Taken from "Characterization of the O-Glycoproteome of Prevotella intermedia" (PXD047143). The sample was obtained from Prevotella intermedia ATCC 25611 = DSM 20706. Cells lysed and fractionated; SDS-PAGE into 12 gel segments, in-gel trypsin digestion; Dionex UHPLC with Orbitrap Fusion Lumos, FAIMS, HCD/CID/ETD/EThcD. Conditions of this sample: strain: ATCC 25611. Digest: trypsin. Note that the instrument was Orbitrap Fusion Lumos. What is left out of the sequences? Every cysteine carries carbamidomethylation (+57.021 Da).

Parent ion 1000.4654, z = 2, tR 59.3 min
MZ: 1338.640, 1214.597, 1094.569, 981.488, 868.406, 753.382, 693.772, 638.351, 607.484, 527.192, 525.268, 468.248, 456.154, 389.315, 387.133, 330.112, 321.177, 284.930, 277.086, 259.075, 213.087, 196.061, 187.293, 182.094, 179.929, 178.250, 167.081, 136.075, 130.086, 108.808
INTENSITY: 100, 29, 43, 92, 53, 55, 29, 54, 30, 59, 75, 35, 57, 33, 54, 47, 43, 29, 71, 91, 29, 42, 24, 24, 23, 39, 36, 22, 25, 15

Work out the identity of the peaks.
321.177 y(3), 468.248 y(4), 525.268 y(5), 638.351 y(6), 753.382 y(7), 868.406 y(8), 981.488 y(9), 1094.569 y(10), 1338.640 y(12), 277.086 b(2), 130.086 y(1)-NH3, 213.087 b(2)-CH4SO, 259.075 b(2)-H2O, 330.112 b(3)-H2O, 387.133 b(4)-H2O

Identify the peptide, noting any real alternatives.
EM[Oxidation]AGSAVDELLDDLGFSSK 99%

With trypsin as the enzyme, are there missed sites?
No missed cleavages.